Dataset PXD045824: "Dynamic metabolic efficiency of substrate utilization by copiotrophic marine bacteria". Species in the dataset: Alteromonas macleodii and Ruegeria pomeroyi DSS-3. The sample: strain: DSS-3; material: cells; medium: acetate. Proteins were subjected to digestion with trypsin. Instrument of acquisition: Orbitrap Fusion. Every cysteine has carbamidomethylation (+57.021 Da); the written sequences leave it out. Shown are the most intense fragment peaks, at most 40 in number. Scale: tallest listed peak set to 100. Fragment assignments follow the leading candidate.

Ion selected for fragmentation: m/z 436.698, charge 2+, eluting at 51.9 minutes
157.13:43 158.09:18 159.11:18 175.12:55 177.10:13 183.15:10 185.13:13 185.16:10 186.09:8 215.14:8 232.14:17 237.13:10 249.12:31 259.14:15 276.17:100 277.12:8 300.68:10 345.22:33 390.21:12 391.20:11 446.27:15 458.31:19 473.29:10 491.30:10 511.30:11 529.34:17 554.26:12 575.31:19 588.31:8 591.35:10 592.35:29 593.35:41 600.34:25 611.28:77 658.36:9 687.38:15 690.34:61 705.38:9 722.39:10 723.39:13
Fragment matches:
158.09: y1-NH3
175.12: y1
259.14: y2-NH3
276.17: y2
391.20: y3
554.26: y4
611.28: y5
Leading candidate: GGFGYDTR [confident, 99%]
Modified residues: none
Calculated monoisotopic mass: 871.3824 Da
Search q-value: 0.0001
Protein's organism: Ruegeria pomeroyi
Order not shown by the fragments: G1-F3